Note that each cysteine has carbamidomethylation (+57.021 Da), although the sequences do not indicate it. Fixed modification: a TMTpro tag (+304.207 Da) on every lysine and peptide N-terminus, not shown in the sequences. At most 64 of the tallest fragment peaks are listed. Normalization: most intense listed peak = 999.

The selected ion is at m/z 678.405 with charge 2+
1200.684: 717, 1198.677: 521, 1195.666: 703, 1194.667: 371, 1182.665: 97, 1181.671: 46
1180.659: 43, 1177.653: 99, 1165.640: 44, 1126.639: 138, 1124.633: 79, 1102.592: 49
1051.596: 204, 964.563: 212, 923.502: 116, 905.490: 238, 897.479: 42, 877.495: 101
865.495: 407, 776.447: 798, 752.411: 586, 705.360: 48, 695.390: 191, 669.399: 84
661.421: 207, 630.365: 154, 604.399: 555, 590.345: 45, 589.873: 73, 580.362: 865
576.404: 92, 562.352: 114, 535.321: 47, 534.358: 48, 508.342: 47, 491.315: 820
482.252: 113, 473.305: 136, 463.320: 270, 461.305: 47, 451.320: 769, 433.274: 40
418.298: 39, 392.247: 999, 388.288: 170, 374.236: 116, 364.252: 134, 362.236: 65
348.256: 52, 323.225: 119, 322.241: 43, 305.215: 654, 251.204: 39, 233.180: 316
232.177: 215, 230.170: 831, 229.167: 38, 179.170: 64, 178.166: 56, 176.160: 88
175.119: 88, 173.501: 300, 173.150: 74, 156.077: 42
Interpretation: SVLGDEK
Confidence: 0.99
PTMs: only the fixed ones | Elemental formula: C47[13C]14H104N10[15N]4O19 | Backbone bonds with an ion: 6 of 6 | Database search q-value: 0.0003 | Protein match: Citron rho-interacting kinase (Cit, E9PSL7) | Location: 1089-1095 | Taxon: Rattus norvegicus
Peak labels:
1200.684: 717 "n/a", 1198.677: 521 "n/a", 1195.666: 703 "n/a", 1194.667: 371 "n/a", 1182.665: 97 "n/a", 1181.671: 46 "n/a"
1180.659: 43 "n/a", 1177.653: 99 "n/a", 1165.640: 44 "n/a", 1126.639: 138 "n/a", 1124.633: 79 "n/a", 1102.592: 49 "n/a"
1051.596: 204 "n/a", 964.563: 212 "y6", 923.502: 116 "n/a", 905.490: 238 "b6", 897.479: 42 "n/a", 877.495: 101 "a6"
865.495: 407 "y5", 776.447: 798 "b5", 752.411: 586 "y4", 705.360: 48 "n/a", 695.390: 191 "y3", 669.399: 84 "precursor-H2O^2"
661.421: 207 "b4", 630.365: 154 "n/a", 604.399: 555 "b3", 590.345: 45 "n/a", 589.873: 73 "n/a", 580.362: 865 "y2"
576.404: 92 "a3", 562.352: 114 "y2-H2O", 535.321: 47 "n/a", 534.358: 48 "n/a", 508.342: 47 "n/a", 491.315: 820 "b2"
482.252: 113 "n/a", 473.305: 136 "b2-H2O", 463.320: 270 "a2", 461.305: 47 "n/a", 451.320: 769 "y1", 433.274: 40 "n/a"
418.298: 39 "n/a", 392.247: 999 "b1", 388.288: 170 "n/a", 374.236: 116 "n/a", 364.252: 134 "a1", 362.236: 65 "n/a"
348.256: 52 "n/a", 323.225: 119 "n/a", 322.241: 43 "n/a", 305.215: 654 "tag ion", 251.204: 39 "n/a", 233.180: 316 "n/a"
232.177: 215 "n/a", 230.170: 831 "n/a", 229.167: 38 "n/a", 179.170: 64 "n/a", 178.166: 56 "n/a", 176.160: 88 "n/a"
175.119: 88 "n/a", 173.501: 300 "n/a", 173.150: 74 "n/a", 156.077: 42 "n/a"

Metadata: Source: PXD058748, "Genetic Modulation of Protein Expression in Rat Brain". Organism(s): Rattus norvegicus. Conditions of this sample: material: whole brain. Proteins were digested with trypsin. Fragmentation was carried out by HCD, with Orbitrap Fusion as the instrument.